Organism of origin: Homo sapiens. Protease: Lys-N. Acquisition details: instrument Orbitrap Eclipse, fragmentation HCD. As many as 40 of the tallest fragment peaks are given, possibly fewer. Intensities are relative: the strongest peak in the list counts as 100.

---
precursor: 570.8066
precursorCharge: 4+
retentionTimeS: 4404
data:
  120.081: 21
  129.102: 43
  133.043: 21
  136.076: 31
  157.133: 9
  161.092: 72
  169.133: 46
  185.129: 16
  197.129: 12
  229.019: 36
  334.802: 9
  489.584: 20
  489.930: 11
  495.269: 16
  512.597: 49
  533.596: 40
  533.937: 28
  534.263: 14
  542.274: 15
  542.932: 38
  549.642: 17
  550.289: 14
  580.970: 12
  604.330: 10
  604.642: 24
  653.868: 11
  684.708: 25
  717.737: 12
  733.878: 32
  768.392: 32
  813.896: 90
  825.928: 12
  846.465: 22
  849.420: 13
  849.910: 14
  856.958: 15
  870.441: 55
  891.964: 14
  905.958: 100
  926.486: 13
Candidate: KEFHQAGKPIGLC(+57.02)C(+57.02)IAPVLAA
ID confidence: 90%
Lower-ranked matches: -
Calculated mass: 2279.1919 Da
Share of listed intensity explained: 53%
Backbone bonds with an ion: 8 of 20
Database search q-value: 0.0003
Species: Homo sapiens
Measured neutral mass: 2279.197 Da
Fragment assignments: [(161.092, "y2"), (542.274, "b4"), (926.486, "b8"), (653.868, "b12²⁺"), (733.878, "b13²⁺"), (489.584, "b13³⁺"), (813.896, "b14²⁺"), (542.932, "b14³⁺"), (870.441, "b15²⁺"), (905.958, "b16²⁺"), (157.133, "int IA-CO"), (169.133, "int PV-CO"), (185.129, "int IA"), (197.129, "int PV"), (120.081, "immonium F"), (133.043, "immonium C(cam)")]